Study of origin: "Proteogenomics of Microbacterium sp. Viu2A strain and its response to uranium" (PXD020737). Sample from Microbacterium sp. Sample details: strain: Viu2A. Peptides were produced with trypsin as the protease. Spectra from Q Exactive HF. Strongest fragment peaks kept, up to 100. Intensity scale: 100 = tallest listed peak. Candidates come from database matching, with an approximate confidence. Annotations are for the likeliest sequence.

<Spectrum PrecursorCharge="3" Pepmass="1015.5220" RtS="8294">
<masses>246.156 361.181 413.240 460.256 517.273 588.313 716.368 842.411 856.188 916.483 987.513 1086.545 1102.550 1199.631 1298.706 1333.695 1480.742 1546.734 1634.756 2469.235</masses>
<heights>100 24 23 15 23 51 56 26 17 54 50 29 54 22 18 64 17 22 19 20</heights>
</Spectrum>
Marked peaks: 246.156 = y2 | 361.181 = y3 | 460.256 = y4 | 517.273 = y5 | 588.313 = y6 | 716.368 = y7 | 916.483 = y9 | 987.513 = y10 | 1102.550 = y11 | 1546.734 = y15 | 413.240 = b4 | 1086.545 = b11 | 1199.631 = b12 | 1298.706 = b13
Putative peptide: VALELGGSDPFIVLSTDDLDATVQAGVDAR
Posterior probability: 99%
Monoisotopic mass: 3043.5350 Da
Precursor mass error: +3.0 ppm
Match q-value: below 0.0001
Residues whose order the peaks leave open: V1-E4, L5-F11, L14-S15, T16-L19, T22-V23, A29-R30